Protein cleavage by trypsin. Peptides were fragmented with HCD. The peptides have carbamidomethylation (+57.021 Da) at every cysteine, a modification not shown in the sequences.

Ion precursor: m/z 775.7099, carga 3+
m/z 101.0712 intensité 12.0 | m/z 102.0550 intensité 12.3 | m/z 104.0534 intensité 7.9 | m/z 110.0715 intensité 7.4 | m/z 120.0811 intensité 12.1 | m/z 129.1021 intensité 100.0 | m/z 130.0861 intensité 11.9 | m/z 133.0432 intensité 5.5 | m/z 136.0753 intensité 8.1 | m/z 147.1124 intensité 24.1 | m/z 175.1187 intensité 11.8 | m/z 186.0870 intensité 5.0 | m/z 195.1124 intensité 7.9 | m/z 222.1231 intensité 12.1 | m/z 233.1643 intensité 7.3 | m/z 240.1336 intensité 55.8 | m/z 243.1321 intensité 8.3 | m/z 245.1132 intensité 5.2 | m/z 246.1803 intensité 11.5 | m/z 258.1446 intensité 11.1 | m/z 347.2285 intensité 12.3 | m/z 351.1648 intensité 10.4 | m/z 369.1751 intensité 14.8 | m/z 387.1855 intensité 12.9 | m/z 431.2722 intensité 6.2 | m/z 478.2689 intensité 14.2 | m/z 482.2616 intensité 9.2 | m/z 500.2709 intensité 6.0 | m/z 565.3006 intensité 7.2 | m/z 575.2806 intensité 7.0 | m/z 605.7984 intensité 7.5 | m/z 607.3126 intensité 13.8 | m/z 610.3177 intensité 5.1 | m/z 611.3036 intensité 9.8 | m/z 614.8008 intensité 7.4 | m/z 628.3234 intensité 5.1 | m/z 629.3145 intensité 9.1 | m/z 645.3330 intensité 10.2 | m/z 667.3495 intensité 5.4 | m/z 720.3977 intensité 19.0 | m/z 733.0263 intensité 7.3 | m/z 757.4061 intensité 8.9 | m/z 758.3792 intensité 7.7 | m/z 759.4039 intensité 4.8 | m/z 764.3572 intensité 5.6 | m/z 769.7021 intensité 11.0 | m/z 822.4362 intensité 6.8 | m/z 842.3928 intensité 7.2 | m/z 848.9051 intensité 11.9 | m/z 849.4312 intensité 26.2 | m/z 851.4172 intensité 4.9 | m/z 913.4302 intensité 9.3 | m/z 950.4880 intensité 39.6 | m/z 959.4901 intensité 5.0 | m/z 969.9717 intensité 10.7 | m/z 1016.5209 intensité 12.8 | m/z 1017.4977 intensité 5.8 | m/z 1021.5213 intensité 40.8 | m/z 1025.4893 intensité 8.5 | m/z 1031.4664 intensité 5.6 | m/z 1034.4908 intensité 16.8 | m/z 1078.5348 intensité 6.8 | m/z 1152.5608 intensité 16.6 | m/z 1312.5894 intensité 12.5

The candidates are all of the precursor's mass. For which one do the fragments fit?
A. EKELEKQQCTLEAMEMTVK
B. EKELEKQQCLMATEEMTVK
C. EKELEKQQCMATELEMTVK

C, sequence EKELEKQQCMATELEMTVK. Matched ions (b and y): 16 for A, 16 for B and 20 for C.

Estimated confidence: 0.99
Labelled peaks: y1 (147.11) | y2 (246.18) | y3 (347.23) | y4 (478.27) | y5 (607.31) | y6 (720.40) | y7 (849.43) | y8 (950.49) | y9 (1021.52) | y10 (1152.56) | y11 (1312.59) | y14(2+) (848.91) | y15(2+) (913.43) | y16(2+) (969.97) | y17(2+) (1034.49) | b2 (258.14) | b3 (387.19) | b4 (500.27) | b5 (629.31) | b6 (757.41) | y1-H2O (129.10) | y1-NH3 (130.09) | y17-H2O(2+) (1025.49) | b2-H2O (240.13) | b3-H2O (369.18) | b4-H2O (482.26) | b5-H2O (611.30) | b17-H2O(2+) (1031.47) | a1 (102.06) | prec-H2O(3+) (769.70) | internal-EL (243.13) | Imm-Q (101.07) | Imm-M (104.05) | Imm-C(cam) (133.04)